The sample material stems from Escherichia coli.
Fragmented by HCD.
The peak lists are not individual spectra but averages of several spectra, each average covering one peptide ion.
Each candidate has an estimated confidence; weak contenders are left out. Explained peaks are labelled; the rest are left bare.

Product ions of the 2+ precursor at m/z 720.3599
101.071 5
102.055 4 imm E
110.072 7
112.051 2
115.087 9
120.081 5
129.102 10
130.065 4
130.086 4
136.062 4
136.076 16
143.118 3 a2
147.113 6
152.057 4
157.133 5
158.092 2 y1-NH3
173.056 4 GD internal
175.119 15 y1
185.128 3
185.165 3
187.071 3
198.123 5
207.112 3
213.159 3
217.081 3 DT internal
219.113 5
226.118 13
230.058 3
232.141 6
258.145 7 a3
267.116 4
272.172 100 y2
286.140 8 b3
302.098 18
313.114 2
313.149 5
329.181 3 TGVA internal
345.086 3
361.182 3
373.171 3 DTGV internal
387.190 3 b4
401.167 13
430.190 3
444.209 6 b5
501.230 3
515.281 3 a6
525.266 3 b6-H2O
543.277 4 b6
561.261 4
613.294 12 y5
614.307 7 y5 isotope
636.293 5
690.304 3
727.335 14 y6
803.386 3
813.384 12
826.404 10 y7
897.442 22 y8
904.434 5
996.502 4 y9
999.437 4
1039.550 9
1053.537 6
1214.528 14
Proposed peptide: LGDTGVAVNPEDPR (very high)
PTMs: none | Molecular formula: C60H98N18O23 | Calculated monoisotopic mass: 1438.7052 Da | From protein: Valine--tRNA ligase (valS, P07118) | Taxon: Escherichia coli